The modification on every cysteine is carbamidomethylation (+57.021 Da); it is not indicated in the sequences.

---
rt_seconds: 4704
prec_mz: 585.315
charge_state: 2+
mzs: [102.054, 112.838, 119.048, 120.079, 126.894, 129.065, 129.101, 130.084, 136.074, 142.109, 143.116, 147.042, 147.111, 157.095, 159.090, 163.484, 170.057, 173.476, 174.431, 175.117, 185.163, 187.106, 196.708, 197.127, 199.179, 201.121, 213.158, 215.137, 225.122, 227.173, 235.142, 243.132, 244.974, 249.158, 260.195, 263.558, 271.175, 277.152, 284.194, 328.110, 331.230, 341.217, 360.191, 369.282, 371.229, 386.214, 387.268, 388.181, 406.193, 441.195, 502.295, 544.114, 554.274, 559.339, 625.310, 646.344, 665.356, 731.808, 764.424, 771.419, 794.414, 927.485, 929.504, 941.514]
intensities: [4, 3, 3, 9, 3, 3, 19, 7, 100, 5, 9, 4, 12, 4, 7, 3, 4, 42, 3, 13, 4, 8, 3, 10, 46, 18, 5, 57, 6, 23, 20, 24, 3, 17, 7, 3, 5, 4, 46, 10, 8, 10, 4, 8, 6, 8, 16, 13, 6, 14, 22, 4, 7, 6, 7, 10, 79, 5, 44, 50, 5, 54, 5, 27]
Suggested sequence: ELYVYDVLR [very high, 99%]
Chemical formula: C55H84N12O16 | Matched intensity: 48%
Ion assignments: 175.12: y1 | 387.27: y3 | 502.30: y4 | 665.36: y5 | 764.42: y6 | 927.49: y7 | 243.13: b2 | 406.19: b3 | 271.18: y2-NH3 | 225.12: b2-H2O | 388.18: b3-H2O | 102.05: a1 | 215.14: a2 | 185.16: internal-VL-CO | 213.16: internal-VL | 249.16: internal-LY-CO | 277.15: internal-LY | 136.07: Imm-Y
Probable second peptide in the scan: IIGIPDDIIAK/2 at m/z 584.35, with 147.11: y1 | 227.17: b2 | 284.19: b3 | 331.23: y3 | 559.34: y5 | 771.42: y7

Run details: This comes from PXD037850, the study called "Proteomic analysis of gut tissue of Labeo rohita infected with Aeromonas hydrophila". Origin (species): Labeo rohita. Sample conditions: material: intestine tissue; treatment: vehicle (PBS injection); time: 48 hours post infection. Enzyme: trypsin. Which instrument and fragmentation? Orbitrap Fusion and HCD.